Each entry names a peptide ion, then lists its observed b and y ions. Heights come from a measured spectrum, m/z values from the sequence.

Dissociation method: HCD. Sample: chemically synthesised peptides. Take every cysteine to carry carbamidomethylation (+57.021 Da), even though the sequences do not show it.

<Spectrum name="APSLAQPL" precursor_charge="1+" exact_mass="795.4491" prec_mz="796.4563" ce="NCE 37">
<MZ>132.102 169.097 229.155 256.129 357.213 369.213 440.250 568.309</MZ>
<RelativeIntensity>197 333 686 837 16 999 473 121</RelativeIntensity>
<annotation>"y1" "b2" "y2" "b3" "y3" "b4" "b5" "b6"</annotation>
</Spectrum>

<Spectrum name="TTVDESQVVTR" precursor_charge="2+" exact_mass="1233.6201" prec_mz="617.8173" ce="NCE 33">
<MZ>175.119 203.103 276.167 302.171 375.235 417.198 474.303 516.770 602.362 689.394 818.437 933.464 1032.532 1133.580</MZ>
<RelativeIntensity>118 319 142 12 154 41 139 18 114 468 383 999 599 27</RelativeIntensity>
<annotation>"y1" "b2" "y2" "b3" "y3" "b4" "y4" "y9^2" "y5" "y6" "y7" "y8" "y9" "y10"</annotation>
</Spectrum>

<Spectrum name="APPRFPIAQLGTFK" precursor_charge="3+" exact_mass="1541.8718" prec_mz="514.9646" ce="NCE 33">
<MZ>147.113 169.097 285.163 294.181 333.690 390.232 395.229 422.251 425.750 452.250 489.780 565.334 569.319 639.372 687.898 693.393 736.425 764.430 779.456 850.493 877.514 974.567 978.552 1121.635</MZ>
<RelativeIntensity>113 126 13 84 86 56 24 10 15 109 14 108 77 20 999 55 112 166 64 32 14 11 14 19</RelativeIntensity>
<annotation>"y1" "b2" "b5^2" "y2" "b6^2" "b7^2" "y3" "b4" "b8^2" "y4" "b9^2" "y5" "b5" "y11^2" "y12^2" "y6" "y13^2" "y7" "b7" "b8" "y8" "y9" "b9" "y10"</annotation>
</Spectrum>